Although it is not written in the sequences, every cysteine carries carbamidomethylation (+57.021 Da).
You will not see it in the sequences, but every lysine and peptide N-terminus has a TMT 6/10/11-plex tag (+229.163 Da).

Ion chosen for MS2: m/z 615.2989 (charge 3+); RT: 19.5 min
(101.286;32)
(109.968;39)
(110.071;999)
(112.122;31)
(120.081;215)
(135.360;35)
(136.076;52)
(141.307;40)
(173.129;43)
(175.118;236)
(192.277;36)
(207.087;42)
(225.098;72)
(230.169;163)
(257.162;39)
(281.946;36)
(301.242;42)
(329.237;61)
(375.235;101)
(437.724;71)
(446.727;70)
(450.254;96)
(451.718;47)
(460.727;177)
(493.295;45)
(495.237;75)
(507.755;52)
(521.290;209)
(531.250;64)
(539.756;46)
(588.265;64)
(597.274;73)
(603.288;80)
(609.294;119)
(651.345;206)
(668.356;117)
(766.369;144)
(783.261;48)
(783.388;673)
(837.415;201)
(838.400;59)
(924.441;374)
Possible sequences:
1. GYAFN(deam)HSADFETVR (almost certain, 99%)
Modified residues: deamidation on N5
Formula: C80[13C]4H119N20[15N]O26
Bonds covered: 10 of 13
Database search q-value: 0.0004
Protein: Actin-related protein 2 (ACTR2, P53488)
Position in protein: 201-214
Taxon: Gallus gallus
Order taken from the database: G1-Y2, F10-E11, T12-V13
Assigned peaks: 110.071 = H immonium | 120.081 = F immonium | 136.076 = Y immonium | 175.118 = y1 | 207.087 = HS-H2O internal | 225.098 = HS internal | 230.169 = whole tag | 257.162 = y2-NH3 | 375.235 = y3 | 450.254 = b2 | 451.718 = b6-H2O 2+ | 460.727 = b6 2+ | 493.295 = a3 | 495.237 = b7-H2O 2+ | 521.290 = b3 | 531.250 = y9 2+ | 539.756 = b8 2+ | 588.265 = b9-H2O 2+ | 597.274 = b9 2+ | 609.294 = p-H2O 3+ | 651.345 = y5 | 668.356 = b4 | 766.369 = y6 | 783.388 = b5 | 837.415 = y7 | 924.441 = y8

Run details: Taxon: Gallus gallus. Recorded for this sample: strain: specific-pathogen-free chicken; material: bursa of Fabricius; fraction: 5. The protease used was trypsin. MS/MS on Q Exactive Plus, fragmentation by HCD.